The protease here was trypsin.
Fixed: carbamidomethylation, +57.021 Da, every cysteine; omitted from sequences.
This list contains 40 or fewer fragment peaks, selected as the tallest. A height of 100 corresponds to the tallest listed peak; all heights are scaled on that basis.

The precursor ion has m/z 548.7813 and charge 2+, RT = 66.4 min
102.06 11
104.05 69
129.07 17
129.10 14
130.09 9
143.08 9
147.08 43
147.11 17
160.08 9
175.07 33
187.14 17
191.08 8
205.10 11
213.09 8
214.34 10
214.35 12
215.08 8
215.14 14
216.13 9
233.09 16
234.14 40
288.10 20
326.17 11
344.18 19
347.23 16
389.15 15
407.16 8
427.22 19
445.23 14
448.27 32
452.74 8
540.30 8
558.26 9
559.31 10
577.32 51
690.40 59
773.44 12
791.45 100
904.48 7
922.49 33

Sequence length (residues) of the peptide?
10 residues long.

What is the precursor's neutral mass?
It is 1095.548 Da, since (m/z − 1.00728) × 2 gives that value.

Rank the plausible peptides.
SSMTIETISK
Match confidence: 0.99

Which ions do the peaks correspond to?
791.45: y7, 104.05: immonium M, 690.40: y6, 577.32: y5, 147.08: a2, 234.14: y2, 922.49: y8, 175.07: b2, 448.27: y4, 288.10: b3-H2O, 344.18: TIE internal, 187.14: TI-CO internal, 147.11: y1, 347.23: y3, 233.09: MT internal, 389.15: b4-H2O, 129.10: y1-H2O, 215.14: TI internal, 445.23: TIET internal, 773.44: y7-H2O, 326.17: TIE-H2O internal, 102.06: immonium E, 205.10: MT-CO internal, 559.31: y5-H2O, 216.13: y2-H2O, 130.09: y1-NH3, 215.08: MT-H2O internal, 407.16: b4, 452.74: y8-H2O++, 904.48: y8-H2O

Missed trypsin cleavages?
Missed cleavages: none.

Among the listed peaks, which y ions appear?
y1, y2, y3, y4, y5, y6, y7 and y8.